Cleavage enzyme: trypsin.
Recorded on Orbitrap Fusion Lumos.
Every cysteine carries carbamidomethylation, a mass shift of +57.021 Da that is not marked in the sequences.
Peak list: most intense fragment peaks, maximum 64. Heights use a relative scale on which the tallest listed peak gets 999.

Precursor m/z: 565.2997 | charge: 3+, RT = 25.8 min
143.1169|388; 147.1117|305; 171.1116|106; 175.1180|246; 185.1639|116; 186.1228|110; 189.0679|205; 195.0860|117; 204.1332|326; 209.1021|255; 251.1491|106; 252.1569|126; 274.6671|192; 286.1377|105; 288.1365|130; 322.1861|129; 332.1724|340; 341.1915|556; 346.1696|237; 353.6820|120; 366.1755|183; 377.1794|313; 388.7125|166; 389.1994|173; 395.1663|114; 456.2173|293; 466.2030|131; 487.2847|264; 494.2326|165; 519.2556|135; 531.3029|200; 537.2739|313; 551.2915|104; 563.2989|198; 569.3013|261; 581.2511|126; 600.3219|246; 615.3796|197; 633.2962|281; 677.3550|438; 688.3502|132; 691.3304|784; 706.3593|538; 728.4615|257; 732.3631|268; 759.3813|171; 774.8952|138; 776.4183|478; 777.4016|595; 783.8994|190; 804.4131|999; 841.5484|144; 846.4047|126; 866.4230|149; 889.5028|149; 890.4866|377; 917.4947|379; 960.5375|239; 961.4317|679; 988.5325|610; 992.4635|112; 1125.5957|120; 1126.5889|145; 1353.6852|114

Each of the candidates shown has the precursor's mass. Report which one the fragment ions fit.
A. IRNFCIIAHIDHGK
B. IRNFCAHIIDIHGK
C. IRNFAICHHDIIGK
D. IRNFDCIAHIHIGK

(A)
Compare the matched b and y ions: 19 for A, 11 for B, 3 for C and 3 for D.

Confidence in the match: 99%
Fragment matches: {"147.1117": "y1+", "186.1228": "y2-H2O+", "195.0860": "int. HG", "204.1332": "y2+", "209.1021": "int. AH", "251.1491": "int. HI", "322.1861": "int. IAH", "341.1915": "y3+", "346.1696": "b5++", "353.6820": "y6++", "366.1755": "int. HID", "389.1994": "y7++", "456.2173": "y4+", "531.3029": "b4+", "551.2915": "y5-H2O+", "563.2989": "b9++", "569.3013": "y5+", "677.3550": "b11++", "688.3502": "y6-H2O+", "691.3304": "b5+", "706.3593": "y6+", "759.3813": "y7-H2O+", "776.4183": "a6+", "777.4016": "y7+", "804.4131": "b6+", "889.5028": "a7+", "890.4866": "y8+", "917.4947": "b7+", "960.5375": "a8+", "988.5325": "b8+", "1125.5957": "b9+"}